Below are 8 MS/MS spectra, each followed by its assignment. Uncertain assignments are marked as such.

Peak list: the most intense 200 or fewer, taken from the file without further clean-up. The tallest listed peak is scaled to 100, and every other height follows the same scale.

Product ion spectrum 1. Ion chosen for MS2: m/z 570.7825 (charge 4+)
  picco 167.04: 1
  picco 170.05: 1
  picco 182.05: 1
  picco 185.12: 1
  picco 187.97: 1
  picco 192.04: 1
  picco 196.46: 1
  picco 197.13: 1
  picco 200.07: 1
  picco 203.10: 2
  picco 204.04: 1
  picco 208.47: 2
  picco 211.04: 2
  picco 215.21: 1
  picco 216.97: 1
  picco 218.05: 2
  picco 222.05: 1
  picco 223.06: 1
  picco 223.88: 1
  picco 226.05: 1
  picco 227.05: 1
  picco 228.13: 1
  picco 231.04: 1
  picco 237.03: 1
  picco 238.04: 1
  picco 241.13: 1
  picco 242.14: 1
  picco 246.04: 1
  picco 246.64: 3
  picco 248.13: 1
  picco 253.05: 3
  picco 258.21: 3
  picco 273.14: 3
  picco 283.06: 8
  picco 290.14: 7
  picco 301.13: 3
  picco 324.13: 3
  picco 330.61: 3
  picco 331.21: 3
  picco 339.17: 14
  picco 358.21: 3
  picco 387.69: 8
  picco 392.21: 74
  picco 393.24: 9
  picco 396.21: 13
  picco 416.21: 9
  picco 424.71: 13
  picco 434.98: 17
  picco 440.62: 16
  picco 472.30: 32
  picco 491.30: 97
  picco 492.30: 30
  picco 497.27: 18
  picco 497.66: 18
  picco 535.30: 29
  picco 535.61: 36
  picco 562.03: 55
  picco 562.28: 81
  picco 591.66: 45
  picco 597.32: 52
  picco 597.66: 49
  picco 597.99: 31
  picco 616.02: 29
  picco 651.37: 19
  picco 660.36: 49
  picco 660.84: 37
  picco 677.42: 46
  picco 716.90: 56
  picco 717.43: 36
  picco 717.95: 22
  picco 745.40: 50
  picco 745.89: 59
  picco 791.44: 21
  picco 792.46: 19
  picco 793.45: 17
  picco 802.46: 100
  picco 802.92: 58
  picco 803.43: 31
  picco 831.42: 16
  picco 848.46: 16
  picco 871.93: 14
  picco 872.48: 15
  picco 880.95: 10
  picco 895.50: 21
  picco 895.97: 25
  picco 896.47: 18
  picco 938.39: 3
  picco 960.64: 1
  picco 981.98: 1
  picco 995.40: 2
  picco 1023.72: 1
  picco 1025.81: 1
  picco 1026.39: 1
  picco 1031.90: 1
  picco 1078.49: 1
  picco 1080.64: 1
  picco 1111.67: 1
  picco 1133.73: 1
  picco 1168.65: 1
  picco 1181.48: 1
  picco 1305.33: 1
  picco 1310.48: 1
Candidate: RHGLDNYRGYSLGNWVCAAK
Confidence: 90%
Monoisotopic mass: 2279.1018 Da | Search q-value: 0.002 | Protein: Lysozyme C (LYZ, P00698)
Peak annotations: 392.21 -> y4; 491.30 -> y5; 246.64 -> y5 2+; 677.42 -> y6; 339.17 -> y6 2+; 791.44 -> y7; 396.21 -> y7 2+; 848.46 -> y8; 424.71 -> y8 2+; 290.14 -> b5 2+; 660.36 -> b11 2+; 440.62 -> b11 3+; 716.90 -> b12 2+; 745.40 -> b13 2+; 802.46 -> b14 2+; 895.50 -> b15 2+; 831.42 -> y8-NH3; 651.37 -> b11-H2O 2+; 535.30 -> b9 2+ or b14 3+; 597.32 -> b15 3+ or y11-H2O 2+; 393.24 -> y4 isotope; 492.30 -> y5 isotope

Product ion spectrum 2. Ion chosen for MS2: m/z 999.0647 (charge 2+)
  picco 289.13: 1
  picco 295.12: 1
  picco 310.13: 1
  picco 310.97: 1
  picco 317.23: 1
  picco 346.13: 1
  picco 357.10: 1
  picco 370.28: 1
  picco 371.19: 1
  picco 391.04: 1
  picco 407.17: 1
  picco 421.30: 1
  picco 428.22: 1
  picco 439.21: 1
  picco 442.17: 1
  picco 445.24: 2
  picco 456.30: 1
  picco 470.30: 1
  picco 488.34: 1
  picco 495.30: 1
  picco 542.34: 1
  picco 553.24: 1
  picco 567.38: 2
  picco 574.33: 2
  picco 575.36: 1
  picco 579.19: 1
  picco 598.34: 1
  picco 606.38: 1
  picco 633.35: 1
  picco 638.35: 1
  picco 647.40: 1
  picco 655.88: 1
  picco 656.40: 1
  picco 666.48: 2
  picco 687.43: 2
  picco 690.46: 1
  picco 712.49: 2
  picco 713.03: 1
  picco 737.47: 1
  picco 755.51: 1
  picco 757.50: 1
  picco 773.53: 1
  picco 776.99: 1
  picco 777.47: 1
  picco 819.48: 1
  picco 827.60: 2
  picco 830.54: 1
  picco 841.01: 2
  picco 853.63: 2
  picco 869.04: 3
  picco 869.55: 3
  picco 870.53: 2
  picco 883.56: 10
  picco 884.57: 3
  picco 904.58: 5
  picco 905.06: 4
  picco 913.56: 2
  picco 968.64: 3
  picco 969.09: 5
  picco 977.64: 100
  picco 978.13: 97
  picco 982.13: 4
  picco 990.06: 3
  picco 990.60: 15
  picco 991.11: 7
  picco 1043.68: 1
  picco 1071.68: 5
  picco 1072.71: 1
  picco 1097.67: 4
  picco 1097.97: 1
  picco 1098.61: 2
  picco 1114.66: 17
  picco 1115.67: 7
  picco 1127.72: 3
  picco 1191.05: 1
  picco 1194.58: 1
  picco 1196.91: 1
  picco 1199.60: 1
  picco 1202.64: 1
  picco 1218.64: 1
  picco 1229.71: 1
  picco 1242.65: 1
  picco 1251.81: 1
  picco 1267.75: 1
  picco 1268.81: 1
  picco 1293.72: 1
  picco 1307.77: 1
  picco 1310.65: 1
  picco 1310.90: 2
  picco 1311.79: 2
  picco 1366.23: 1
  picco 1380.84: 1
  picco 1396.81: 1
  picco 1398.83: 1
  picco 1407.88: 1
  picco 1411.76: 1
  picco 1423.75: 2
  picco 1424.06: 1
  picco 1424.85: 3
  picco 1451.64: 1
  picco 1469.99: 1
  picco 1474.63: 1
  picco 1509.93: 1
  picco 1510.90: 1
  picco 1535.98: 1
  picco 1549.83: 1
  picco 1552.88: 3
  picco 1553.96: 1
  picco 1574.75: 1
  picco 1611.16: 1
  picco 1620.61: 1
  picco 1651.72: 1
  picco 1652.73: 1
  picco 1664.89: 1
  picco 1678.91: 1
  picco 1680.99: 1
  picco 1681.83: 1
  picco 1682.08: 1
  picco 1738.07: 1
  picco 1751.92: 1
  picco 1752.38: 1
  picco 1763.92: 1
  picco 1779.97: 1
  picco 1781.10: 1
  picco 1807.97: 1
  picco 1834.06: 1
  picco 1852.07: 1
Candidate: K(carb)ISNIRDMLPVLEQVAK
Confidence: 65%
Other contenders: (carb)-KISNIRDMLPVLEQVAK 20%
Same sequence; the site is what is uncertain.
Protein: Chaperonin GroEL (groEL, A0A1E7YW66)
Peak annotations, taking the likeliest candidate: 687.43 -> y6; 883.56 -> y8; 1127.72 -> y10; 870.53 -> b7; 1114.66 -> b9; 1552.88 -> b13; 904.58 -> y16-H2O 2+; 1097.67 -> b9-NH3; 990.06 -> prec-H2O 2+; 884.57 -> y8 isotope; 1115.67 -> b9 isotope; 1553.96 -> b13 isotope

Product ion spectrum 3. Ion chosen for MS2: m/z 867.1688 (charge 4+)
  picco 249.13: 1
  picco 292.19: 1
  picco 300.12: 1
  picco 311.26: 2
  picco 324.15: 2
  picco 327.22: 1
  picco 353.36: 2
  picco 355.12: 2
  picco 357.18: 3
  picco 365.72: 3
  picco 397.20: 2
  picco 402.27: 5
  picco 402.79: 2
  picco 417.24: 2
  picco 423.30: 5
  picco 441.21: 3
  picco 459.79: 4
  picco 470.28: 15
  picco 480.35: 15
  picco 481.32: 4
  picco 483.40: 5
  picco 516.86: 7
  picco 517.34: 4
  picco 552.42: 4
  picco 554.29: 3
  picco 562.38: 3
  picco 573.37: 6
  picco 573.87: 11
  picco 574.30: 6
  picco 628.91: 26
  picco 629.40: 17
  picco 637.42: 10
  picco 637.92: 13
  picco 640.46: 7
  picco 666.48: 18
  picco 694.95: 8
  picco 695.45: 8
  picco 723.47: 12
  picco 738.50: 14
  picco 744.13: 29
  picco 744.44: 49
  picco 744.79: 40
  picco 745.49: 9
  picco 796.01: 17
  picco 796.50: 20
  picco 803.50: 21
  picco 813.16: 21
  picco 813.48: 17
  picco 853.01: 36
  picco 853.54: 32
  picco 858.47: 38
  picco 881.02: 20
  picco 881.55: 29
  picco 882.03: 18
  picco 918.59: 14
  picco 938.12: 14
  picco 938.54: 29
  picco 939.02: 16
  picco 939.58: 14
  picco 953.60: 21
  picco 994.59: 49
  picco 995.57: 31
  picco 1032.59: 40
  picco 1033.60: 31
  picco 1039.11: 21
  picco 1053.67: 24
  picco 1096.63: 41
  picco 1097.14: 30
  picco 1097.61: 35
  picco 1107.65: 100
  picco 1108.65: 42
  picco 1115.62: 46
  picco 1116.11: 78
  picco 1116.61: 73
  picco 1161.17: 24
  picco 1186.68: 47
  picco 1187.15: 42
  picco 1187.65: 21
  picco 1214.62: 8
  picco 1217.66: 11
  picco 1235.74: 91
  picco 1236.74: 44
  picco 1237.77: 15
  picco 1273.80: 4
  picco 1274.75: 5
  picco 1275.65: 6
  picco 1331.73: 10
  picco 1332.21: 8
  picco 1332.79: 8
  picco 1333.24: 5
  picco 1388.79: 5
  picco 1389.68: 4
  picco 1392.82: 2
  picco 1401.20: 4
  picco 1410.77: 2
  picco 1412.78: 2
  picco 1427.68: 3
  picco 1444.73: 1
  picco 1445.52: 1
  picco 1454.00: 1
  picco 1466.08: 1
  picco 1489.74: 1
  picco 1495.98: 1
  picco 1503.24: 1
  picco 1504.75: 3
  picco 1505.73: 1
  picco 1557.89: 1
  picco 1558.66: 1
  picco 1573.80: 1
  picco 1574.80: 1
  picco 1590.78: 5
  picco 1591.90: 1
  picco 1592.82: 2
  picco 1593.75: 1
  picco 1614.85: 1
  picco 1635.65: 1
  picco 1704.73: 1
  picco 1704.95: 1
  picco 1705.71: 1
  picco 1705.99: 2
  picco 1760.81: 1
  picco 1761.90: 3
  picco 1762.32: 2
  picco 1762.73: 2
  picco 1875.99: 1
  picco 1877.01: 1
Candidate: SEYTVREELKPSGLDGISDDQINDHWGLYK isolated at M+1
Confidence: 50%
Other contenders: SEYTVREELKPSGLDGISDDQ(deam)INDHWGLYK 25%
A deamidated peptide is hard to tell from a heavier isotope of the unmodified one.
Peak annotations, taking the likeliest candidate: 423.30 -> y3; 480.35 -> y4; 666.48 -> y5; 803.50 -> y6; 402.27 -> y6 2+; 918.59 -> y7; 459.79 -> y7 2+; 1032.59 -> y8; 516.86 -> y8 2+; 573.37 -> y9 2+; 1273.80 -> y10; 637.42 -> y10 2+; 1388.79 -> y11; 694.95 -> y11 2+; 1590.78 -> y13; 881.02 -> y15 2+; 1875.99 -> y16; 1115.62 -> y20 2+; 744.44 -> y20 3+; 994.59 -> b8; 1107.65 -> b9; 554.29 -> b9 2+; 1235.74 -> b10; 1704.95 -> b15; 853.01 -> b15 2+; 1761.90 -> b16; 938.12 -> b17 2+; 1039.11 -> b19 2+; 1096.63 -> b20 2+; 1331.73 -> b24 2+; 562.38 -> b5-H2O; 552.42 -> a5; 995.57 -> b8 isotope; 1033.60 -> y8 isotope; 1108.65 -> b9 isotope; 1236.74 -> b10 isotope; 1389.68 -> y11 isotope; 1591.90 -> y13 isotope

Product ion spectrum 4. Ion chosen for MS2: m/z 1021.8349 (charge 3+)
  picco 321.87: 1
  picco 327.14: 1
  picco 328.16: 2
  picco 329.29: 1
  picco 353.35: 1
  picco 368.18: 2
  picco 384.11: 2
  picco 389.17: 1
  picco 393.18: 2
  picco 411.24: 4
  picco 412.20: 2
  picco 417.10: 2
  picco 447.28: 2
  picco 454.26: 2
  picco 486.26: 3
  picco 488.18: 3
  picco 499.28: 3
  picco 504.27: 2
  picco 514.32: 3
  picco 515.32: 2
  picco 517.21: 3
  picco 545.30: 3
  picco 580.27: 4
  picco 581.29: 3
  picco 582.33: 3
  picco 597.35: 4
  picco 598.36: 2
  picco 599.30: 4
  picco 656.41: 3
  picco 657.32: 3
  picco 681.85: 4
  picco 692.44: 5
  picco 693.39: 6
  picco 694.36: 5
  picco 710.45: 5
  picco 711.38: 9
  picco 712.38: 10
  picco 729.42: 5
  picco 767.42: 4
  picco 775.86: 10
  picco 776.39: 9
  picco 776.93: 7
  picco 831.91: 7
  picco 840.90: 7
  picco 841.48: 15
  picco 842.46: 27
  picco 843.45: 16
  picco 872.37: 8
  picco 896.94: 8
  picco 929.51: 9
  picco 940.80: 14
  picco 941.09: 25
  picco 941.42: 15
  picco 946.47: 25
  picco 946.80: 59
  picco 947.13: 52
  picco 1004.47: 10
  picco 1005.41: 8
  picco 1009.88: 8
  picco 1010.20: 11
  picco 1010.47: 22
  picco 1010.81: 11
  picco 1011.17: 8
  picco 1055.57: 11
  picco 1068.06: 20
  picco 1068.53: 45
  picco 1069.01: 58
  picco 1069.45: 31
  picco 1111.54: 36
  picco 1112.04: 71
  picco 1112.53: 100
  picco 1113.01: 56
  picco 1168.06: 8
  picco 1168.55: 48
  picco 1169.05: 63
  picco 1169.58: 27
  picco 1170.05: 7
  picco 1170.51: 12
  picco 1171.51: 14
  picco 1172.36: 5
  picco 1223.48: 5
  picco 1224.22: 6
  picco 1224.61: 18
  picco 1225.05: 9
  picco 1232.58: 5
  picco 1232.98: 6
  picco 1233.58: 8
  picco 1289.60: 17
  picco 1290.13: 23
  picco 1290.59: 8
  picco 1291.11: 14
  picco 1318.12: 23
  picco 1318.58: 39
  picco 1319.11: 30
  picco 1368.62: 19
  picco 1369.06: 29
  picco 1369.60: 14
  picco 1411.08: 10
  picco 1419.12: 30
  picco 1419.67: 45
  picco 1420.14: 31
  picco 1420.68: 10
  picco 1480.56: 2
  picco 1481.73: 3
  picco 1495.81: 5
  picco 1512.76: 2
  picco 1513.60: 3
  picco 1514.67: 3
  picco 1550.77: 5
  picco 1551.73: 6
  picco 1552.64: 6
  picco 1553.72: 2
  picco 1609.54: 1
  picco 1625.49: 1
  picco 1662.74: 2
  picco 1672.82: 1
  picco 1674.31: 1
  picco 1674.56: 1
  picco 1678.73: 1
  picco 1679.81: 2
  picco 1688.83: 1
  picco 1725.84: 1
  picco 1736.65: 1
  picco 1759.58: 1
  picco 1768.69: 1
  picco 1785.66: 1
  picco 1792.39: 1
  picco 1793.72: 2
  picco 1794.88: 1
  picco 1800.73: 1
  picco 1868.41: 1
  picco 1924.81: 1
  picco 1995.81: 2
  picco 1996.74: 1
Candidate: LITTGNQLSPDMIQ(deam)PDHFPDWGPNIQK
Confidence: 65%
Peak annotations: 599.30 -> y5; 656.41 -> y6; 842.46 -> y7; 1550.77 -> y13; 775.86 -> y13 2+; 1679.81 -> y14; 896.94 -> y15 2+; 1068.53 -> y18 2+; 1169.05 -> y20 2+; 1232.58 -> y21 2+; 1289.60 -> y22 2+; 1318.58 -> y23 2+; 1369.06 -> y24 2+; 1419.12 -> y25 2+; 946.80 -> y25 3+; 328.16 -> b3; 486.26 -> b5; 841.48 -> b8; 1513.60 -> b14; 1725.84 -> b16; 1111.54 -> b20 2+; 411.24 -> b4-H2O; 710.45 -> b7-H2O; 711.38 -> b7-NH3; 1495.81 -> b14-H2O; 843.45 -> y7 isotope; 1514.67 -> b14 isotope; 1551.73 -> y13 isotope

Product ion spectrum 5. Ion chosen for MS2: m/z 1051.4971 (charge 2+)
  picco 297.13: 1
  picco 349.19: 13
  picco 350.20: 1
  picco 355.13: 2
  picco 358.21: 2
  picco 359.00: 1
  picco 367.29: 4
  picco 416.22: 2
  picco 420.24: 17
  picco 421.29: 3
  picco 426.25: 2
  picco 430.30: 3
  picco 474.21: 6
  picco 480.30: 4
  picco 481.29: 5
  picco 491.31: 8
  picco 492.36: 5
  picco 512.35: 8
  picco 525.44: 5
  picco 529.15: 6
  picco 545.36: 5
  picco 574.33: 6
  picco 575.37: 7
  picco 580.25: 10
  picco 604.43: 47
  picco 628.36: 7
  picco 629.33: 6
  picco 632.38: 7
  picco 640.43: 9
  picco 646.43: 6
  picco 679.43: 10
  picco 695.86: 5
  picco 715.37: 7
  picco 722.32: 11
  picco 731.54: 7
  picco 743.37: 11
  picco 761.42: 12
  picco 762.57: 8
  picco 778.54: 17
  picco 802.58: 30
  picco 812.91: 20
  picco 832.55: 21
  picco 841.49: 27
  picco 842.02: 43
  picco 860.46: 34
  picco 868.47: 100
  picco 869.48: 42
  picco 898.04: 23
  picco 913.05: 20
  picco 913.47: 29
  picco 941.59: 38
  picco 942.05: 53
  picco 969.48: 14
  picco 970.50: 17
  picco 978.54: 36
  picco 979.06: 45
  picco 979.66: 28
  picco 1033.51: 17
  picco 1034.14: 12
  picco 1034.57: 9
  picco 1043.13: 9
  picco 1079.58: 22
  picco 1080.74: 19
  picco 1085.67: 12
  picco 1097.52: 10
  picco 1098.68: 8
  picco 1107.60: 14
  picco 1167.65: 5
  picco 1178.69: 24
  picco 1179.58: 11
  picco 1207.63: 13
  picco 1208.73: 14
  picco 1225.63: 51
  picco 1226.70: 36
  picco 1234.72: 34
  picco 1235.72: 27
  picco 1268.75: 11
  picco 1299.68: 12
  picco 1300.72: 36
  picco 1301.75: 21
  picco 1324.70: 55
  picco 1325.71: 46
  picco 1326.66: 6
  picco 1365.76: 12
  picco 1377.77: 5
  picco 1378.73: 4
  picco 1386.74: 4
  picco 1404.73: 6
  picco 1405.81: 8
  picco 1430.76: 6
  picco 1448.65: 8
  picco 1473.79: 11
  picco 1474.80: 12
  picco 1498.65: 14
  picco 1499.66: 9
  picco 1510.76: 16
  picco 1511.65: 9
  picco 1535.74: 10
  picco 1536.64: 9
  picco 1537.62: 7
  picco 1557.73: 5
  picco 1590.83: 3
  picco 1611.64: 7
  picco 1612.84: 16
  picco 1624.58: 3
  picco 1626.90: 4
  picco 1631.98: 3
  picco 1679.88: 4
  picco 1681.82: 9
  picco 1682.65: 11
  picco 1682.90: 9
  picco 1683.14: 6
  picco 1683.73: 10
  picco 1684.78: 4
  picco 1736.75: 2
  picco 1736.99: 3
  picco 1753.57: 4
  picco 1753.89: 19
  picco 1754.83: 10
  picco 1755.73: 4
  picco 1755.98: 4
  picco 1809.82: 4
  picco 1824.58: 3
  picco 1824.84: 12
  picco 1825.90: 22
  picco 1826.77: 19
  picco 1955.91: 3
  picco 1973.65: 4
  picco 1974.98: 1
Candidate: FLDDHPQ(deam)YPQLSDADIAR
Confidence: 25%
Peak annotations: 474.21 -> y4; 545.36 -> y5; 860.46 -> y8; 1085.67 -> y10; 1377.77 -> y12; 1474.80 -> y13; 491.31 -> b4; 628.36 -> b5; 1557.73 -> b13; 970.50 -> y9-H2O; 1824.84 -> y16-NH3; 358.21 -> b3-H2O; 1097.52 -> b9-NH3; 1098.68 -> b9-NH3 isotope; 1378.73 -> y12 isotope

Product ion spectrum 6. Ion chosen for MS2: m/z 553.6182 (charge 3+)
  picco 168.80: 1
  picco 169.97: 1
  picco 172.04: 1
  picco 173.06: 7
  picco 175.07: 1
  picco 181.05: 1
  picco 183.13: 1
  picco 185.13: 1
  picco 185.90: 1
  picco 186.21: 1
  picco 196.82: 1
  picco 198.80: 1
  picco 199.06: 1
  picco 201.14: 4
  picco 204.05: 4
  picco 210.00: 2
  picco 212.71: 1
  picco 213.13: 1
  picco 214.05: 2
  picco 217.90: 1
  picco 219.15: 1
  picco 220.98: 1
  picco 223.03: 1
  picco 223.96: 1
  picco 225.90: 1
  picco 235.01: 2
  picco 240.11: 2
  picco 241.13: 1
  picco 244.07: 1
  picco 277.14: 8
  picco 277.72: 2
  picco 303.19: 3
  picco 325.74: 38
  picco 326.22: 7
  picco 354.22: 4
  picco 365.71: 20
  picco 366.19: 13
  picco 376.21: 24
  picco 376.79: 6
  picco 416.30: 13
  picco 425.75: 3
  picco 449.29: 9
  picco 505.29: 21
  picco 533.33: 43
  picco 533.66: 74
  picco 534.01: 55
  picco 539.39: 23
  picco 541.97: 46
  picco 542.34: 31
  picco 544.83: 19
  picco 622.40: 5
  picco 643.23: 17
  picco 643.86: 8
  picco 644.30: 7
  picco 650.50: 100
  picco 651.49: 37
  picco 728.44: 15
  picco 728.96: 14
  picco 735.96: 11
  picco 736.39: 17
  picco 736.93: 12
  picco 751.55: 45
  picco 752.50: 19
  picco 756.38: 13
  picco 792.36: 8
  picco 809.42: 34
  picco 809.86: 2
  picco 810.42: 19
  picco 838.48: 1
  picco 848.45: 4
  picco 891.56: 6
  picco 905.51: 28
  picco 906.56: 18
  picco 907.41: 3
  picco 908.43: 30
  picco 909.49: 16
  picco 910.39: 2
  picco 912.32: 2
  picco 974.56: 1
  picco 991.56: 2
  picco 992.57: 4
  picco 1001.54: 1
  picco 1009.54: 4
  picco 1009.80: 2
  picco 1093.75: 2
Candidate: (carb)-QQHEWGVTPHLVGK
Confidence: 70%
Peak annotations: 303.19 -> y3; 416.30 -> y4; 650.50 -> y6; 325.74 -> y6 2+; 751.55 -> y7; 376.21 -> y7 2+; 425.75 -> y8 2+; 1093.75 -> y10; 809.42 -> b6; 908.43 -> b7; 1009.54 -> b8; 622.40 -> b10 2+; 728.44 -> b12 2+; 792.36 -> b6-NH3; 992.57 -> b8-NH3; 544.83 -> b9-H2O 2+; 505.29 -> b8 2+ or b13 3+; 651.49 -> y6 isotope; 752.50 -> y7 isotope; 909.49 -> b7 isotope

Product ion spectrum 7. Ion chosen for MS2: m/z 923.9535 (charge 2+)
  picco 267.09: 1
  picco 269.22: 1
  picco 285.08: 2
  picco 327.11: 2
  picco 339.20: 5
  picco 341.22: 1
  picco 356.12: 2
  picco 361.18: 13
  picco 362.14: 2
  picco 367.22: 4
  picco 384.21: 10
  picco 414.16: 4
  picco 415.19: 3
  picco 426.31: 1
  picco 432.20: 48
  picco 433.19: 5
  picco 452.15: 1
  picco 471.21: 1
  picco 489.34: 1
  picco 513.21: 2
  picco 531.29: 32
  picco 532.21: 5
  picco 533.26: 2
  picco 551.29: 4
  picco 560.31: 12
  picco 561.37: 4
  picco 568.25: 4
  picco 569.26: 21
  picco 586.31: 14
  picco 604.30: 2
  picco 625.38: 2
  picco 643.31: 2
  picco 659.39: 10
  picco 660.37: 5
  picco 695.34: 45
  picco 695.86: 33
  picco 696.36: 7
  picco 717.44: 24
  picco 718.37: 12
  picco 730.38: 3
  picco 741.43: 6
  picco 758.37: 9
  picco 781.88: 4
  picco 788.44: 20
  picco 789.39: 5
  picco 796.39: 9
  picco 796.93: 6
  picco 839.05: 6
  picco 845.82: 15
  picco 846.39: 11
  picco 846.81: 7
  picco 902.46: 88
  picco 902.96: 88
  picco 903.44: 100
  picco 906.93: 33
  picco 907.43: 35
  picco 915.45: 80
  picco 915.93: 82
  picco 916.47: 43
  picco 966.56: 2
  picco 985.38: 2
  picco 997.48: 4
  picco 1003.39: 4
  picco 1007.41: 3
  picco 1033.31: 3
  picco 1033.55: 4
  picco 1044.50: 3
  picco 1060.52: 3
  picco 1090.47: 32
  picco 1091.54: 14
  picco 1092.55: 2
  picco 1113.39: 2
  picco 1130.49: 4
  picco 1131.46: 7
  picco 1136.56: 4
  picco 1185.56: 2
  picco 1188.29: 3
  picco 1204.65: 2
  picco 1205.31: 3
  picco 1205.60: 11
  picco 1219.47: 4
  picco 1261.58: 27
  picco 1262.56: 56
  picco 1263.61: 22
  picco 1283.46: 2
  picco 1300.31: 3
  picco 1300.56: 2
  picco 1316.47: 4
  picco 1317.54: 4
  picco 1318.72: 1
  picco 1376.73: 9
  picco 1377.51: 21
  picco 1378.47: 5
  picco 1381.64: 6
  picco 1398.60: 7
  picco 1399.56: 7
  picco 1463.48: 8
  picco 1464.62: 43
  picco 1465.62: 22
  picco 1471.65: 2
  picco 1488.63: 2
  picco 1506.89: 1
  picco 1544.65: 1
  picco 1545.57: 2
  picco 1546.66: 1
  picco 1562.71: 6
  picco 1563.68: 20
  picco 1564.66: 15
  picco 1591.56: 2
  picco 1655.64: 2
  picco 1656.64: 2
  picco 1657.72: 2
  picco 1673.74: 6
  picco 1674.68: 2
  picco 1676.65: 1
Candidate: (carb)-KIVSDGNGMNAWVAWR
Confidence: 85%
Monoisotopic mass: 1845.8944 Da | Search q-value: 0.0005 | Protein: Lysozyme C (LYZ, P00698)
Peak annotations: 361.18 -> y2; 432.20 -> y3; 531.29 -> y4; 717.44 -> y5; 788.44 -> y6; 902.46 -> y7; 1033.55 -> y8; 1090.47 -> y9; 1204.65 -> y10; 1261.58 -> y11; 1376.73 -> y12; 1562.71 -> y14; 781.88 -> y14 2+; 285.08 -> b2; 384.21 -> b3; 586.31 -> b5; 643.31 -> b6; 1130.49 -> b11; 1316.47 -> b12; 414.16 -> y3-H2O; 1544.65 -> y14-H2O; 367.22 -> b3-NH3; 568.25 -> b5-H2O; 569.26 -> b5-NH3; 796.39 -> b8-H2O; 1398.60 -> b13-NH3; 915.93 -> prec-NH3 2+; 362.14 -> y2 isotope; 433.19 -> y3 isotope; 532.21 -> y4 isotope; 718.37 -> y5 isotope; 789.39 -> y6 isotope; 1091.54 -> y9 isotope; 1317.54 -> b12 isotope; 1399.56 -> b13-NH3 isotope

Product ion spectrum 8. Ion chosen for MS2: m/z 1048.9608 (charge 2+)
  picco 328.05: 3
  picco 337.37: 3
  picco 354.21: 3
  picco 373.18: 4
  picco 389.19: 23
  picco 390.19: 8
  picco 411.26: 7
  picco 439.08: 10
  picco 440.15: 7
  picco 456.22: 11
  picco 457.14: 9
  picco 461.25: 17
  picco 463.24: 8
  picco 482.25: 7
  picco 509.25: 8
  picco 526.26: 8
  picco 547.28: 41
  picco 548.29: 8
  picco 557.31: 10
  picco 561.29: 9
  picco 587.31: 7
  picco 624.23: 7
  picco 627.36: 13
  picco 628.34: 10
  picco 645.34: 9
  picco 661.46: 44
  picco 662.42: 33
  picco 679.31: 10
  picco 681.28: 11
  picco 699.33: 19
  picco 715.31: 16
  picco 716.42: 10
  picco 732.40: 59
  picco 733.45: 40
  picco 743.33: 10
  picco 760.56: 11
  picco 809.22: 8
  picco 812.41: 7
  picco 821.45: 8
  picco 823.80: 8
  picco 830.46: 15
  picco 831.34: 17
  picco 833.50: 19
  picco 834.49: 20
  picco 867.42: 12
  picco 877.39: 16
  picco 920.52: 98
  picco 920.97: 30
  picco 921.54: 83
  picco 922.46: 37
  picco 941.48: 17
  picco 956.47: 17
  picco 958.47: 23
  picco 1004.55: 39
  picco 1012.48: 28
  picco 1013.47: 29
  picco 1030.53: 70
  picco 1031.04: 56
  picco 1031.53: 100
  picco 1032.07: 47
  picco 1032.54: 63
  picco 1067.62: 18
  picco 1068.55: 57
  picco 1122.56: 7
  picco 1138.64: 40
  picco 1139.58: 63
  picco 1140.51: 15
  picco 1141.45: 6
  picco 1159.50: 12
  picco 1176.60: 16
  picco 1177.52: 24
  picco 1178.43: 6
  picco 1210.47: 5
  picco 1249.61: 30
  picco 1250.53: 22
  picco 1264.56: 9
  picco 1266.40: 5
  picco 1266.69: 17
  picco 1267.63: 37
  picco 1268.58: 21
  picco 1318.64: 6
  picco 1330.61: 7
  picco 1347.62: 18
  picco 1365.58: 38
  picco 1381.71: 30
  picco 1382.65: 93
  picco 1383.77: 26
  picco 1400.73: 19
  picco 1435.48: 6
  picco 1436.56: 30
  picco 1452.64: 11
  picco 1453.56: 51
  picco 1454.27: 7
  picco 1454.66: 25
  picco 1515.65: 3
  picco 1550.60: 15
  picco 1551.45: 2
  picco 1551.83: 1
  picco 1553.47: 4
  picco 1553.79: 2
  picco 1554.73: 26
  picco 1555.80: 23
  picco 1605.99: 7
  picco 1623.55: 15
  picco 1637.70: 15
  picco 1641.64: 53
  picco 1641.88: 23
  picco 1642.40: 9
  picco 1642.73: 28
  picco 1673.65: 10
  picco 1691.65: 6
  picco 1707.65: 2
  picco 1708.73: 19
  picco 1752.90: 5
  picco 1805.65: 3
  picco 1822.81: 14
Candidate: ANAAQSTADQAM(ox)STAN(deam)SANQK
Confidence: 60%
Other contenders: ANAAQSTADQ(deam)AM(ox)STANSANQK 20%
Same sequence; the site is what is uncertain.
Peak annotations, taking the likeliest candidate: 389.19 -> y3; 547.28 -> y5; 662.42 -> y6; 733.45 -> y7; 834.49 -> y8; 1068.55 -> y10; 1139.58 -> y11; 1267.63 -> y12; 1382.65 -> y13; 1453.56 -> y14; 1554.73 -> y15; 1641.64 -> y16; 821.45 -> y16 2+; 920.97 -> y18 2+; 956.47 -> y19 2+; 1013.47 -> y20 2+; 456.22 -> b5; 715.31 -> b8; 830.46 -> b9; 958.47 -> b10; 1176.60 -> b12; 1550.60 -> b16; 1637.70 -> b17; 1708.73 -> b18; 1822.81 -> b19; 645.34 -> y6-NH3; 1122.56 -> y11-NH3; 1249.61 -> y12-H2O; 1365.58 -> y13-NH3; 1752.90 -> y17-NH3; 526.26 -> b6-NH3; 627.36 -> b7-NH3; 812.41 -> b9-H2O; 941.48 -> b10-NH3; 1012.48 -> b11-NH3; 1159.50 -> b12-NH3; 1347.62 -> b14-NH3; 1691.65 -> b18-NH3; 1805.65 -> b19-NH3; 390.19 -> y3 isotope; 548.29 -> y5 isotope; 1140.51 -> y11 isotope; 1250.53 -> y12-H2O isotope; 1268.58 -> y12 isotope; 1383.77 -> y13 isotope; 1551.45 -> b16 isotope; 1555.80 -> y15 isotope

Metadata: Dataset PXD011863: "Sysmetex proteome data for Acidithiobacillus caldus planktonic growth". Sample origin: Acidithiobacillus caldus. Part of a biomining project studying planktonic and mineral-attached (biofilm) cells of acidophilic bacteria during chalcopyrite bioleaching, alone or in combinations and inoculation orders. This dataset holds proteomes of planktonic Acidithiobacillus caldus cells. The enzyme used for digestion was trypsin. Which instrument? LTQ Orbitrap Elite. Fragment masses are of low resolution, good to about 0.5 m/z.